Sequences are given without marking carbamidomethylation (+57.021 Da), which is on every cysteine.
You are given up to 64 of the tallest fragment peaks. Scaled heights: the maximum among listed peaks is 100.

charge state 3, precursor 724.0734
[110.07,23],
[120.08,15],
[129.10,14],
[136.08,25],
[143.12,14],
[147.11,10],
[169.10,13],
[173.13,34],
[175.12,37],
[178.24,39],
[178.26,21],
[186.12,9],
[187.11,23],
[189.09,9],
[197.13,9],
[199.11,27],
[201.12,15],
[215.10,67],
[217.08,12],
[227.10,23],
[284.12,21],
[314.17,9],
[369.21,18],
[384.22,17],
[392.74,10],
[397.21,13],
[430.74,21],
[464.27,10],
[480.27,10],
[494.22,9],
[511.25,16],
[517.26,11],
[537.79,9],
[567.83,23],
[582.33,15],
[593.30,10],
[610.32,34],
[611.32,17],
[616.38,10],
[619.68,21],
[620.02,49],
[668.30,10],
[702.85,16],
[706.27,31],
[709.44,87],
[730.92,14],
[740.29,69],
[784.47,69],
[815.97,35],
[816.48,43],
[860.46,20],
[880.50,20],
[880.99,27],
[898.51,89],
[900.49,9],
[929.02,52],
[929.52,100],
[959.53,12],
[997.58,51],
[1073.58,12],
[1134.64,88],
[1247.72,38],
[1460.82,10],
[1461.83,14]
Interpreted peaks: {"175.12": "y1 +R", "616.38": "y5", "784.47": "y7 +PA", "392.74": "y7++", "898.51": "y8 +N", "997.58": "y9 +V", "1134.64": "y10 +H", "567.83": "y10++", "1247.72": "y11 +I", "1460.82": "y13 +NV", "730.92": "y13++", "815.97": "y15++ +GI", "880.50": "y16++ +E", "929.02": "y17++ +P", "619.68": "y17+++", "215.10": "b2 +VD", "314.17": "b3 +V", "186.12": "y3-H2O++", "384.22": "y7-NH3++", "187.11": "a2", "169.10": "int. PA", "173.13": "int. VT-CO", "197.13": "int. VP", "199.11": "int. PE-CO", "201.12": "int. VT", "227.10": "int. PE", "284.12": "int. PEG", "397.21": "int. PEGI", "511.25": "int. PEGIN", "610.32": "int. PEGINV", "110.07": "imm(H)", "816.48": "y15++ iso1", "929.52": "y17++ iso1", "1461.83": "y13 iso1"}
Best candidate: VDVPEGINVIHVNPAQVTIR
How sure: 0.99
Close rivals: none found
Elemental formula: C96H160N28O29
Theoretical neutral mass: 2169.1906 Da
Bonds covered: 12 of 19
Order taken from the database: V1-D2, G6-I7, N8-V9, P14-A15, Q16-I19

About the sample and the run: The sample analysed here came from Moorella thermoacetica ATCC 39073. Sample conditions: strain: ATCC 39073. Proteins were digested with trypsin. Run on Orbitrap Fusion Lumos, fragmented with HCD.